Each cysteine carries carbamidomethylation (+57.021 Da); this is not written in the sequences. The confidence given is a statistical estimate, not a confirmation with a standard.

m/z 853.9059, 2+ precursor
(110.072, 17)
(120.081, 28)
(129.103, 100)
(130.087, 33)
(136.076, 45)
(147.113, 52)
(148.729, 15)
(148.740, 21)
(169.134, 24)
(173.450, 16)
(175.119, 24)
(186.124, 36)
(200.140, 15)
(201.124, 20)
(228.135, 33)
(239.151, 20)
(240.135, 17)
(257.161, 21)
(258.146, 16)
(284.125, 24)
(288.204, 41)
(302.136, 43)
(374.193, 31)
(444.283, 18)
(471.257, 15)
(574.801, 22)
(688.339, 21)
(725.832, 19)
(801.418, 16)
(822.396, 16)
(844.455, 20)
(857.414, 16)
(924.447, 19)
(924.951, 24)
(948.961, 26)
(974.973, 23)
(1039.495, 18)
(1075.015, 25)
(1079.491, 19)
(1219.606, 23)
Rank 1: GKAPVQNVDMDEFEK
Confidence in the match: weak, 60%
Interpreted peaks:
(110.072, 17) <?>
(120.081, 28) <F immonium>
(129.103, 100) <y1-18>
(130.087, 33) <y1-17>
(136.076, 45) <?>
(147.113, 52) <y1>
(148.729, 15) <?>
(148.740, 21) <?>
(169.134, 24) <?>
(173.450, 16) <?>
(175.119, 24) <?>
(186.124, 36) <b2>
(200.140, 15) <?>
(201.124, 20) <?>
(228.135, 33) <?>
(239.151, 20) <b3-18>
(240.135, 17) <b3-17>
(257.161, 21) <b3>
(258.146, 16) <y2-18>
(284.125, 24) <?>
(288.204, 41) <?>
(302.136, 43) <?>
(374.193, 31) <?>
(444.283, 18) <?>
(471.257, 15) <?>
(574.801, 22) <?>
(688.339, 21) <?>
(725.832, 19) <y12(2+)>
(801.418, 16) <?>
(822.396, 16) <?>
(844.455, 20) <?>
(857.414, 16) <?>
(924.447, 19) <?>
(924.951, 24) <?>
(948.961, 26) <?>
(974.973, 23) <?>
(1039.495, 18) <?>
(1075.015, 25) <?>
(1079.491, 19) <?>
(1219.606, 23) <?>

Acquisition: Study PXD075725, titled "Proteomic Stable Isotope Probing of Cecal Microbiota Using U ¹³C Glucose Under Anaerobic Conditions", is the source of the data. Proteolysis was carried out with trypsin. MS/MS on Orbitrap Fusion Lumos, fragmentation by HCD.